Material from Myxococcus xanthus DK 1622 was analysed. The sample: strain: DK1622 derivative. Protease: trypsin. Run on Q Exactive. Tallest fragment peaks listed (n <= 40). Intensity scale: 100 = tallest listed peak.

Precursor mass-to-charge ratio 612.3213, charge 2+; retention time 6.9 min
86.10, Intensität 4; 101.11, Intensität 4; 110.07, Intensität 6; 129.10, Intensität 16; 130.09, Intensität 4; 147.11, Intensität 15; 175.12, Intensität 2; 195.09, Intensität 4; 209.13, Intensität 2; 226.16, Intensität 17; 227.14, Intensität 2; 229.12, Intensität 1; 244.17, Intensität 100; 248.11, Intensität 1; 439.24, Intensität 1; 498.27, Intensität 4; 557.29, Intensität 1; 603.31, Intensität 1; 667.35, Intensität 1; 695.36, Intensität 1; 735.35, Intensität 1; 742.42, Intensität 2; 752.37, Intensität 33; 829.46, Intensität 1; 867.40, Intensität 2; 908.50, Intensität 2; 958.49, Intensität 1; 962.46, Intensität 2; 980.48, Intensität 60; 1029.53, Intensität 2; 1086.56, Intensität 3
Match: LDGPQRPTDPK
Confidence: very likely
Modified residues: none
Molecular formula: C52H86N16O18
Calculated mass: 1222.6306 Da
Share of listed intensity explained: 78%
Bond coverage: 4 of 10
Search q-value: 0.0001
From protein: Adventurous gliding motility protein CglB (cglB, Q1D7V5)
Position in protein: 352-362
Observed mass: 1222.628 Da
Stretches of unproven order: L1-D2, G3-R6, P7-D9
Identified fragments: 147.11 (y1 +K), 244.17 (y2 +P), 557.29 (y5 +PTD), 498.27 (y9 2+), 229.12 (b2 +LD), 667.35 (b6), 980.48 (b9 +PTD), 129.10 (y1-H2O), 130.09 (y1-NH3), 226.16 (y2-H2O), 227.14 (y2-NH3), 962.46 (b9-H2O), 439.24 (internal-GPQR), 86.10 (imm(L/I)), 101.11 (imm(K))
Likely also present: HGAESPSVAAAAR, charge 2, m/z 612.31; its peaks: 175.12 (y1), 195.09 (b2), 742.42 (y8), 829.46 (y9), 958.49 (y10), 1029.53 (y11), 1086.56 (y12)